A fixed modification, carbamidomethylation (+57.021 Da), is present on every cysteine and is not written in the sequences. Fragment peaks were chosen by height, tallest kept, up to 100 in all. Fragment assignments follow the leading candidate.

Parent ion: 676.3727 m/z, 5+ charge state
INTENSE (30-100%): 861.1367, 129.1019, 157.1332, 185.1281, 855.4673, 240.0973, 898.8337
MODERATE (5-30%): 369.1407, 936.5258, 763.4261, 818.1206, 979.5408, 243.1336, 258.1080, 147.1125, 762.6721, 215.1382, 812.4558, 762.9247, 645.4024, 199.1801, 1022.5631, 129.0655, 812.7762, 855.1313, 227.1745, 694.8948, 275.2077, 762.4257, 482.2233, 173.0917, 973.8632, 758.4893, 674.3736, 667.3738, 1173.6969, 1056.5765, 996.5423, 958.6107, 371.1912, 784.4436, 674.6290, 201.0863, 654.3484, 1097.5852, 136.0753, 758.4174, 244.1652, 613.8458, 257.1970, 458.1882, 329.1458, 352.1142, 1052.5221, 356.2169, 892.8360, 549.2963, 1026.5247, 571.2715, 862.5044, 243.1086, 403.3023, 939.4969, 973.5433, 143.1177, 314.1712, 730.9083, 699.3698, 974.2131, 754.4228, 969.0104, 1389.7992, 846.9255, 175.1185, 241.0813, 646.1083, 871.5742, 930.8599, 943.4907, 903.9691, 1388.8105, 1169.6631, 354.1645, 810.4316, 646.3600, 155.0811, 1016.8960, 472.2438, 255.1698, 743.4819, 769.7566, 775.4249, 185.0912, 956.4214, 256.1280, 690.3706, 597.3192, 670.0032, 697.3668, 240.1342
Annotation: 147.11 [y1 +K], 275.21 [y2 +K], 403.30 [y3 +K], 645.40 [y5 +NQ], 758.49 [y6 +I], 871.57 [y7 +L], 958.61 [y8 +S], 1173.70 [y10 +NT], 694.89 [y12++ +SQ], 763.43 [y13++ +H], 784.44 [y20+++], 818.12 [y21+++ +T], 861.14 [y22+++ +E], 898.83 [y23+++ +I], 936.53 [y24+++ +L], 979.54 [y25+++ +E], 185.13 [b2 +LA], 314.17 [b3 +E], 571.27 [b5 +QE], 129.10 [y1-H2O], 257.20 [y2-H2O], 754.42 [y13-H2O++], 157.13 [a2], 329.15 [internal-AEQ], 356.22 [internal-ELI], 371.19 [internal-QEL], 458.19 [internal-AEQE]
Call: LAEQELIETSERVQLLHSQNTSLINQKKK
Estimated confidence: 99%
Mods: none
Molecular formula: C145H249N43O49
Calculated monoisotopic mass: 3376.8314 Da
Error: -1.3 ppm
Bonds covered: 18 of 28
Residues the ladder does not order: L1-A2, S10-L16, S18-Q19, N20-T21, N25-Q26

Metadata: The sample derives from Homo sapiens. Experimental condition: clinical group: histologically normal; time: fetal; material: heart; extract: basic reversed-phase peptide fractionation; method: basic reversed-phase fractionation, LTQ Orbitrap Elite; fraction: 12. The digesting enzyme was trypsin. Fragmentation: HCD.